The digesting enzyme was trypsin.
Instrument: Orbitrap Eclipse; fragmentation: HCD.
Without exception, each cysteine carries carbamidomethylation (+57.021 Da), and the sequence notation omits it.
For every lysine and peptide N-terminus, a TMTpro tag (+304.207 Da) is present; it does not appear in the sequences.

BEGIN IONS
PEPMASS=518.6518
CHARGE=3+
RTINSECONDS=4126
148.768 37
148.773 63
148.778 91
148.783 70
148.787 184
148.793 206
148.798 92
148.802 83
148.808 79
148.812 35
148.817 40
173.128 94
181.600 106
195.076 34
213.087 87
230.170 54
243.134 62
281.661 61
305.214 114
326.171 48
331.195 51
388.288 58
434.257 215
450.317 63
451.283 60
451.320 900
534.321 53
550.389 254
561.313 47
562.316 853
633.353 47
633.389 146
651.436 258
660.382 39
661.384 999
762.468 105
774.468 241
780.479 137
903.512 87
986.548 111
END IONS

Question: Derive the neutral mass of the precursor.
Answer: Applying (m/z − 1.00728) × 3 yields 1552.934 Da.

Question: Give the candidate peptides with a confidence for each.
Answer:
#1 EQVLETVK (99%)

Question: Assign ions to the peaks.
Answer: 451.320 = y1 | 550.389 = y2 | 651.436 = y3 | 780.479 = y4 | 434.257 = b1 | 562.316 = b2 | 661.384 = b3 | 774.468 = b4 | 903.512 = b5 | 762.468 = y4-H2O | 986.548 = b6-H2O | 534.321 = a2 | 633.389 = a3 | 243.134 = int LE | 305.214 = cleaved tag

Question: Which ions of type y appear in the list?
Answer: y1, y2, y3 and y4.

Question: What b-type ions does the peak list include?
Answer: b1, b2, b3, b4 and b5.